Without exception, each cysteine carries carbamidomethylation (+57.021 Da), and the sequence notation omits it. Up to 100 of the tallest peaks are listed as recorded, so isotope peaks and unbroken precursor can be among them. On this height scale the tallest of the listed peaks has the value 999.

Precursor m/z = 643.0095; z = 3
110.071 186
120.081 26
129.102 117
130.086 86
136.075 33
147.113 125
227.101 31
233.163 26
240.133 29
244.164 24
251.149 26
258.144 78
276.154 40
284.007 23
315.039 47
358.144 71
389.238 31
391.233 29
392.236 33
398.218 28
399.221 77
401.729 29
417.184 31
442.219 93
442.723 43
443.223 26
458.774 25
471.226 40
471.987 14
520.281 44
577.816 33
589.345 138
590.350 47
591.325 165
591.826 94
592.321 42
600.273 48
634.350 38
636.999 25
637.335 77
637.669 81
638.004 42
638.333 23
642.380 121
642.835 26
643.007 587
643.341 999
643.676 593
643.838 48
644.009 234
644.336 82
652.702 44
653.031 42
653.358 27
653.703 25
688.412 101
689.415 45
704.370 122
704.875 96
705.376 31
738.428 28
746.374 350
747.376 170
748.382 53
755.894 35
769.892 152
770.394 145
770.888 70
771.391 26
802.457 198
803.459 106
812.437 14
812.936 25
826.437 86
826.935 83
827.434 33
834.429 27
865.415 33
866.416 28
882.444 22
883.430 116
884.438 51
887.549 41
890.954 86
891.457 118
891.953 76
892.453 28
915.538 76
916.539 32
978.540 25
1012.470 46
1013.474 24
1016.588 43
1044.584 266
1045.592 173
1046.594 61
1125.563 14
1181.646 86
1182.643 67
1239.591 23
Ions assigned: prec^3 M+1 643.341; prec^3 M+2 643.676; prec^3 643.007; y6 746.374; b9 1044.584; prec^3 M+3 644.009; b7 802.457; immonium H 110.071; b9 M+1 1045.592; y6 M+1 747.376; b10^2 591.325; b13^2 769.892; b13^2 M+1 770.394; b5 589.345; y1 147.113; b12^2 704.370; b15^2 M+1 891.457; y1-H2O 129.102; y7 883.430; b7 M+1 803.459; b6 688.412; b12^2 M+1 704.875; b10^2 M+1 591.826; y7^2 442.219; y1-NH3 130.086; b15^2 890.954; b10 1181.646; b14^2 826.437; b14^2 M+1 826.935; prec-NH3^3 M+1 637.669; y2-H2O 258.144; prec-NH3^3 637.335; b15^2 M+2 891.953; b8 915.538; int(PEM) 358.144; b10 M+1 1182.643; b9 M+2 1046.594; y6 M+2 748.382; y7 M+1 884.438; b5 M+1 590.350; y8 1012.470; b6 M+1 689.415; y4 520.281; y7^2 M+1 442.723; a9 1016.588; prec-NH3^3 M+2 638.004; a8 887.549; y2 276.154; int(PEML) 471.226; y13^2 755.894; b14^2 M+2 827.434; y7-H2O 865.415; b8 M+1 916.539; int(PE) 227.101; b12^2 M+2 705.376; y3 389.238; b7^2 401.729; y7-H2O M+1 866.416; b15^2 M+3 892.453; immonium F 120.081; b4-NH3^2 251.149; y7^2 M+2 443.223; prec-H2O^3 636.999; y14^2 M+1 812.936; y8 M+1 1013.474; prec-NH3^3 M+3 638.333; y10 1239.591; b15-NH3^2 882.444; y14^2 812.437; y9 1125.563
Top candidate: RFLTAVNLEHPEMLEK
Conf.: 99%
Modified residues: none
Chemical formula: C86H139N23O25S
Theoretical neutral mass: 1926.0033 Da
Error: +1.7 ppm
Protein match: Glutathione S-transferase kappa 1 (GSTK1, Q9Y2Q3)
Position in protein: 101-116
Precursor neutral mass: 1926.007 Da

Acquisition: Sample: Homo sapiens. Fragmentation by HCD.